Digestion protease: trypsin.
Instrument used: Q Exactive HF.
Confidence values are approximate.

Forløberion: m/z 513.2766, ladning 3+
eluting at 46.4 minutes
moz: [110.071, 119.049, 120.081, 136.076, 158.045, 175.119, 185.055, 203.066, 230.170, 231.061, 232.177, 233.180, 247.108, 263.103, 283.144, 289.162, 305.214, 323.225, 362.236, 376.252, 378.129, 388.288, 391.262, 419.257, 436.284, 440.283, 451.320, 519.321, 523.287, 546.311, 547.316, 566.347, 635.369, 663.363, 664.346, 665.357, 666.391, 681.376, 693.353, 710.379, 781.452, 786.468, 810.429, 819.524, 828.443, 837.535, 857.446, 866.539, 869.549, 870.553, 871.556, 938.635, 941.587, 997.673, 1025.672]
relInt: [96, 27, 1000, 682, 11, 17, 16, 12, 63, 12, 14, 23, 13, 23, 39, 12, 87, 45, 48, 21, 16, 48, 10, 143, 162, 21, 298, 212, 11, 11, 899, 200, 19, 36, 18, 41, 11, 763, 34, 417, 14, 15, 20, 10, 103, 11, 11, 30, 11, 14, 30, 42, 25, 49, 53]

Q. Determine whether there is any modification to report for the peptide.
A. Yes, this peptide has a TMTpro tag on the N-terminus, deamidation on N6 and a TMTpro tag on K8.

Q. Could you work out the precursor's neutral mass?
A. 1536.808 Da [(m/z − 1.00728) × 3].

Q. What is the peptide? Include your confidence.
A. [TMTpro]-GGQYFN[Deamidated]DK[TMTpro]
Match confidence: secure, 99%

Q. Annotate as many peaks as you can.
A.
Imm-F 120.081
Imm-Y 136.076
int N[Deamidated]D-CO 203.066
int N[Deamidated]D 231.061
int FN[Deamidated] 263.103
cleaved tag 305.214
b1 362.236
int FN[Deamidated]D 378.129
a2 391.262
b2 419.257
y1 451.320
a3 519.321
b3 547.316
y2 566.347
y3-H2O 663.363
y3-NH3 664.346
y3 681.376
b4-NH3 693.353
b4 710.379
y4-H2O 810.429
y4 828.443
b5 857.446

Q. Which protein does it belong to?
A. Synaptic vesicle glycoprotein 2A (Sv2a, Q02563), residues 508 to 515.